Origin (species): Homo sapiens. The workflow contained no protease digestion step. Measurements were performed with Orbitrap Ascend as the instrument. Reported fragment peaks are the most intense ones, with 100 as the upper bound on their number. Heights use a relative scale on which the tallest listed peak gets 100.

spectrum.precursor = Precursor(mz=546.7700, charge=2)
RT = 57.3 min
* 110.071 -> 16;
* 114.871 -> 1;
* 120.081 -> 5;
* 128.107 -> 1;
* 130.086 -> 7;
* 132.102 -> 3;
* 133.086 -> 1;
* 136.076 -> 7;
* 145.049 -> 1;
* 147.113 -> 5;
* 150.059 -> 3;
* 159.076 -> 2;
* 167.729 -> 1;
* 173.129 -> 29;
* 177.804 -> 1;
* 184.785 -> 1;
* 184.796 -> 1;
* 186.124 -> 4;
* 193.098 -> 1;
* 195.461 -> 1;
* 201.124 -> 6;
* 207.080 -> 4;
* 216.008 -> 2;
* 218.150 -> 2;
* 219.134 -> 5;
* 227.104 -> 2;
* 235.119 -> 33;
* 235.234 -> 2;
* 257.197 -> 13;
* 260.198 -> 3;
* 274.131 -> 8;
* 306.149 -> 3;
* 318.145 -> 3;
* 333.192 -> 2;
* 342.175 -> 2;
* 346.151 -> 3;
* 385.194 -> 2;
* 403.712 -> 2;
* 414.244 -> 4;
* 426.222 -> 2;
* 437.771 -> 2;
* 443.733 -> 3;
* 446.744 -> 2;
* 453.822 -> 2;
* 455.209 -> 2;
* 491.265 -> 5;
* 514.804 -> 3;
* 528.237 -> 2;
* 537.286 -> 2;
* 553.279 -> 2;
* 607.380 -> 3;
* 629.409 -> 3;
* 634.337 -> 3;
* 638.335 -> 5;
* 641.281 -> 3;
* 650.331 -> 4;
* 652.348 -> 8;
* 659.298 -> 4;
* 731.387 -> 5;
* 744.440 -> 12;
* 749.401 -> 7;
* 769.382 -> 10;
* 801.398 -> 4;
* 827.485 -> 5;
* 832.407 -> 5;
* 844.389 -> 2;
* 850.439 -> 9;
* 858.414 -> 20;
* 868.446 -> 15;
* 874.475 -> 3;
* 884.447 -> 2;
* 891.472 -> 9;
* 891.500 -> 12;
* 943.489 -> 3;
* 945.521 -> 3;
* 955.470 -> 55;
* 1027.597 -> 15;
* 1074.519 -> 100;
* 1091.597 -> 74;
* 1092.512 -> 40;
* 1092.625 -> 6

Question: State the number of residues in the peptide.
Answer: 10 residues long.

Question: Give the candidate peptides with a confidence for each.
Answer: HPGYFGKVGM - 99%

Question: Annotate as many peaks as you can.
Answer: 955.470 y9; 235.119 b2; 858.414 y8; 110.071 imm. H; 868.446 b8-H2O; 769.382 b7-H2O; 274.131 b3-H2O; 136.076 imm. Y; 638.335 y6; 120.081 imm. F; 491.265 y5; 659.298 b6; 801.398 y7; 650.331 int(PGYFGK); 207.080 y2; 150.059 y1; 318.145 int(PGY); 641.281 b6-H2O; 306.149 y3; 443.733 b8++; 333.192 int(FGK); 385.194 b7-H2O++; 455.209 b4

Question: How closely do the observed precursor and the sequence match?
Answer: theoretical_mz=546.7684; error=+2.9 ppm.